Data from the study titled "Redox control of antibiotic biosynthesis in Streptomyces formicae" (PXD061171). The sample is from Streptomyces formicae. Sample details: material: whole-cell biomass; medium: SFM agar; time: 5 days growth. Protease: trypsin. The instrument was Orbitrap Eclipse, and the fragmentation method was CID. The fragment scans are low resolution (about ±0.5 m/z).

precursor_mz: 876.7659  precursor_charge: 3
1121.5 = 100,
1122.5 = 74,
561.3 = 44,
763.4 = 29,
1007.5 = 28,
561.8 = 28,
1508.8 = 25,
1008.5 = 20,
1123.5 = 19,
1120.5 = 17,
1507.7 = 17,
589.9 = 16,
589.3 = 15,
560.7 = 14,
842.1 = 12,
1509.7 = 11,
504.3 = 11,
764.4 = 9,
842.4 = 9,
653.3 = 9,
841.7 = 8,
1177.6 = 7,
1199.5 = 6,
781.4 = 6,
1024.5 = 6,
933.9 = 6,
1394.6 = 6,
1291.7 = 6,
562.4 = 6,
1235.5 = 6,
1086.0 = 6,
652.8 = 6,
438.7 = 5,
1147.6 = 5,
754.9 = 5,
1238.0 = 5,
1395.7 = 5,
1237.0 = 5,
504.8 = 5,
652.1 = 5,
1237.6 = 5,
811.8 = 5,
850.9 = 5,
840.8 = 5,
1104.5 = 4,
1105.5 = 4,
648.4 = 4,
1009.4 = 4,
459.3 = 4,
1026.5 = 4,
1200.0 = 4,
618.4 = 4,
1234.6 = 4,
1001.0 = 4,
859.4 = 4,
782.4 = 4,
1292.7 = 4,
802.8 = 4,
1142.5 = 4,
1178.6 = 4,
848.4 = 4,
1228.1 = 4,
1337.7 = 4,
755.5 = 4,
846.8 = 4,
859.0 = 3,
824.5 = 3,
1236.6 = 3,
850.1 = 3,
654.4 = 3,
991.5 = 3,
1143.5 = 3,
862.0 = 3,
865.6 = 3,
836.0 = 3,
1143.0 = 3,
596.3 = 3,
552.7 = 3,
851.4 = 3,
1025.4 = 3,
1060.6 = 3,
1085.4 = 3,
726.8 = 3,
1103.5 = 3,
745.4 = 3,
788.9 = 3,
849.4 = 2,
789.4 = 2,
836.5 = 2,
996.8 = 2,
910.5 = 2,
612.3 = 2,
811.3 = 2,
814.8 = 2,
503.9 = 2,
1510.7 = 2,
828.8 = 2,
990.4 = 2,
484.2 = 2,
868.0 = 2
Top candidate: (tmtpro)-DIDDLMLGC(cam)GLPGGEQGHNLGR
Estimated probability: 99%
Not ruled out: none close
Modifications: a TMTpro tag on the N-terminus and carbamidomethylation on C9
Molecular formula: C103[13C]7H179N31[15N]2O37S2
Theoretical neutral mass: 2627.2757 Da
Mass error: +0.1 ppm
Share of listed intensity explained: 58%
Cleavages seen: 15 of 21
From protein: 3-ketoacyl-CoA thiolase, Acetyl-CoA acetyltransferase (KY5_3277, A0A291Q9Z2)
Species: Streptomyces formicae
Neutral mass: 2627.276 Da
Fragment annotation: [(459.3, "y4"), (596.3, "y5 +H"), (653.3, "y6 +G"), (781.4, "y7 +Q"), (910.5, "y8 +E"), (1024.5, "y10 +GG"), (1121.5, "y11 +P"), (561.3, "y11 2+"), (1234.6, "y12 +L"), (1291.7, "y13 +G"), (1508.8, "y15 +GC(cam)"), (648.4, "b3 +(tmtpro)-DID"), (763.4, "b4 +D"), (1007.5, "b6 +LM"), (1120.5, "b7 +L"), (1177.6, "b8 +G"), (589.3, "b8 2+"), (1337.7, "b9 +C(cam)"), (1394.6, "b10 +G"), (1507.7, "b11 +L"), (1142.5, "b19 2+"), (654.4, "y6 isotope"), (764.4, "b4 isotope"), (782.4, "y7 isotope"), (1008.5, "b6 isotope"), (1025.4, "y10 isotope"), (1122.5, "y11 isotope"), (1178.6, "b8 isotope"), (1292.7, "y13 isotope"), (1395.7, "b10 isotope"), (1509.7, "y15 isotope")]